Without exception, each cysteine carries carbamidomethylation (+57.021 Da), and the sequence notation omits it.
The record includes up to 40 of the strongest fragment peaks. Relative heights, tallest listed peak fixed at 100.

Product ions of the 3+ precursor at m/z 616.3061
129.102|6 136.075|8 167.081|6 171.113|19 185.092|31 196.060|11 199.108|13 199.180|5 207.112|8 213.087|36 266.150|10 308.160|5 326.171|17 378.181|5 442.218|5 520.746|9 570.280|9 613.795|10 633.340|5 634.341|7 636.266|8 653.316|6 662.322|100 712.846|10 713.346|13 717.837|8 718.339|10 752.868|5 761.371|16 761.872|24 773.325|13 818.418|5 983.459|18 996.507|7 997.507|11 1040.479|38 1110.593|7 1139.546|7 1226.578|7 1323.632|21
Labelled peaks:
y3+ +CAK	378.181
y5+ +EE	636.266
y6+ +H	773.325
y8+ +PL	983.459
y9+ +G	1040.479
y9++	520.746
y10+ +V	1139.546
y10++	570.280
y11+ +S	1226.578
y11++	613.795
y12+ +P	1323.632
y12++	662.322
y13++ +T	712.846
y14++ +P	761.371
b2+ +DP	213.087
b3+ +I	326.171
y1-H2O+	129.102
y12-H2O++	653.316
b3-H2O+	308.160
a2+	185.092
internal-PT-CO	171.113
internal-PT	199.108
y13++ M+1	713.346
y14++ M+1	761.872
Ranking:
* DPIPTPSVGPLHEECAK, confident, 99%
Molecular formula: C80H127N21O27S | Protein: Protein TRIGALACTOSYLDIACYLGLYCEROL 2 (KIW84_020685, A0A9D5B2Y1) | Position in protein: 206-222 | Organism: Pisum sativum | Measured neutral mass: 1845.896 Da

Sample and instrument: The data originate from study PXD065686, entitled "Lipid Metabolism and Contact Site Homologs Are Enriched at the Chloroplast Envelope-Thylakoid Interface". The origin of the sample is Lathyrus oleraceus. Recorded for this sample: material: chloroplast membrane fraction; extract: sucrose gradient membrane fraction, in-gel tryptic digest. Cleaved with trypsin. Mass spectrometer used: Orbitrap Eclipse.